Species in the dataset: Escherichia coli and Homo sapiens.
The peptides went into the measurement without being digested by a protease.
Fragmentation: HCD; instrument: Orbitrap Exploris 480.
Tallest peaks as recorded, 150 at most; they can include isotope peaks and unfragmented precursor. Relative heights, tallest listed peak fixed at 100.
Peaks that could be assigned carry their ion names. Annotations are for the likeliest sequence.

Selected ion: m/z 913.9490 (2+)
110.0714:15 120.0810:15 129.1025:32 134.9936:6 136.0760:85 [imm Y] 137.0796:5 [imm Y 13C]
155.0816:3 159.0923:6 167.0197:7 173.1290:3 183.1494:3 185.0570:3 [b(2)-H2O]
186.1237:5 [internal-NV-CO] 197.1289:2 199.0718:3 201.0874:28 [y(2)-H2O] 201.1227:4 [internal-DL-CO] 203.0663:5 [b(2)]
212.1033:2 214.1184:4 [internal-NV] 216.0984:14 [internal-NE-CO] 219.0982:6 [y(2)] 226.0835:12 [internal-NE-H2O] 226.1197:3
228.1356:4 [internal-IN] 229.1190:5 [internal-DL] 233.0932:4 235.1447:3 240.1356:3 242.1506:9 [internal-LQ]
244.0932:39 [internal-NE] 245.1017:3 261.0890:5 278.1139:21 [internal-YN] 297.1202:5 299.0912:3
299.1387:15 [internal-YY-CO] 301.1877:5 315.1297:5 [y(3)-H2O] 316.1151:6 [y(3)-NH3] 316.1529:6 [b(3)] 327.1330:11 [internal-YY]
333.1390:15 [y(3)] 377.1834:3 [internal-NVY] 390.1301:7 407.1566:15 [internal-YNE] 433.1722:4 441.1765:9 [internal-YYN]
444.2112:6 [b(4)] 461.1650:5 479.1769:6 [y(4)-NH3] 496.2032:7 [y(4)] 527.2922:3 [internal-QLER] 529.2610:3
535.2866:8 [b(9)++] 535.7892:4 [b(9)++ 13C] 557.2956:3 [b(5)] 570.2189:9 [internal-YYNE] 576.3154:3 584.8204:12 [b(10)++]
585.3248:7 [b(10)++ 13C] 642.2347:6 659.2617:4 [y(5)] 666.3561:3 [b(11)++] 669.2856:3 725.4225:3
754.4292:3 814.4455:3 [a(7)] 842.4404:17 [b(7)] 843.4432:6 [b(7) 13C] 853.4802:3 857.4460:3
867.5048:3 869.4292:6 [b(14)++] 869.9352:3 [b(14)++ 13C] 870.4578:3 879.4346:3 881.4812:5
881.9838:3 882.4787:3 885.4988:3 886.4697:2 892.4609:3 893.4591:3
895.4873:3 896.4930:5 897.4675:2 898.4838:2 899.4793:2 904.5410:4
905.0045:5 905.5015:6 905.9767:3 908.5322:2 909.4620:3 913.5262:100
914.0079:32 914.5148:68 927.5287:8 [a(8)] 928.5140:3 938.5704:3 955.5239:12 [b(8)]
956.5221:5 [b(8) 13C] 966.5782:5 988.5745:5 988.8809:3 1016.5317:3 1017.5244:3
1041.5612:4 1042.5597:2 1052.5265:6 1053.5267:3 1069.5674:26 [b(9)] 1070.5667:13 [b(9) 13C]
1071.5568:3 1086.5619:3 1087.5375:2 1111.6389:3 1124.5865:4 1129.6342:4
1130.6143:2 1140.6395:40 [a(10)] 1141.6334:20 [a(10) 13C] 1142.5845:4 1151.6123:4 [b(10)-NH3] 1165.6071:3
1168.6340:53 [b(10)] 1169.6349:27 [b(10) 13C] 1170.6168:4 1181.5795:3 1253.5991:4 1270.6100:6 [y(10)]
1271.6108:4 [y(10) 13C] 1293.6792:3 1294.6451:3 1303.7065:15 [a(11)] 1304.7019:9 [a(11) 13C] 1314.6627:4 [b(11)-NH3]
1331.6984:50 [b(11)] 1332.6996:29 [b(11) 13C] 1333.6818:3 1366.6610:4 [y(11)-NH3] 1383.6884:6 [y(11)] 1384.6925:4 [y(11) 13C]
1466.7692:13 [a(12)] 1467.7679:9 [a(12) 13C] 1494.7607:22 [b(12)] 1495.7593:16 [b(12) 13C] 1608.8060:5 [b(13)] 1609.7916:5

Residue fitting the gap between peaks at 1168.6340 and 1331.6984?
The interval measures 163.0644 and matches tyrosine (Y), residue mass 163.0633.

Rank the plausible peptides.
SDLQLERINVYYNEA
Confidence in the match: 0.99
Lower-ranked matches: n/a

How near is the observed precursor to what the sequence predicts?
Calculation gives m/z 913.9496, hence an error of -0.7 ppm.

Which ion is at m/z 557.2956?
At m/z 557.2956: b(5), corresponding to the first 5 residues (SDLQL), charge 1+.

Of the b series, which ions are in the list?
b2, b3, b4, b5, b7, b8, b9, b10, b11, b12, b13 and b14.

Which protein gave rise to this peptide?
Tubulin beta-4A chain (TUBB4A, P04350, Homo sapiens), residues 40 to 54; number of other genes with the same peptide: 3.